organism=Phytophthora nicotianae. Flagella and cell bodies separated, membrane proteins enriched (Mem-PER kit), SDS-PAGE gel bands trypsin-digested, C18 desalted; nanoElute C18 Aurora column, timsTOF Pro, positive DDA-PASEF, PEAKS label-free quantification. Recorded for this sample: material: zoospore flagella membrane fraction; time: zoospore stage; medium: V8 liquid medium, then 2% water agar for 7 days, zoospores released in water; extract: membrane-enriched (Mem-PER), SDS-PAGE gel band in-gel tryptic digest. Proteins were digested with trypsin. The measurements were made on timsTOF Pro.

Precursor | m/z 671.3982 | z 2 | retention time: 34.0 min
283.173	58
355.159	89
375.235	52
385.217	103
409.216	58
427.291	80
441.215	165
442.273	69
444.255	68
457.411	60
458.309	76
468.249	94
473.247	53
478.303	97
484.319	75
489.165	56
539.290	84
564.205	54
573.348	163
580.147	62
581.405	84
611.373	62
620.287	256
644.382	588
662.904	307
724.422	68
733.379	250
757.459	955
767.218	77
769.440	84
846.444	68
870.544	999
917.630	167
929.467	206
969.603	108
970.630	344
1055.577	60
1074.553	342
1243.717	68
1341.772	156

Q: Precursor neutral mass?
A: The calculation (m/z − 1.00728) × 2 returns 1340.782 Da.

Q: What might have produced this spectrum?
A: VGDTVLLADGLIR
Confidence in the match: confident

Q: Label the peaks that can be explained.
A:
870.54	y8
757.46	y7
644.38	y6
1341.77	prec
969.60	y9
355.16	b4-H2O
769.44	b8
427.29	int(TVLL)
458.31	y4

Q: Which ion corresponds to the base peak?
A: At m/z 870.544 the ion is y8, which denotes the last 8 residues (LLADGLIR), charge 1+.

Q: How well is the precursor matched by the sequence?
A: The deviation from the calculated m/z of 671.3905 is +11.5 ppm.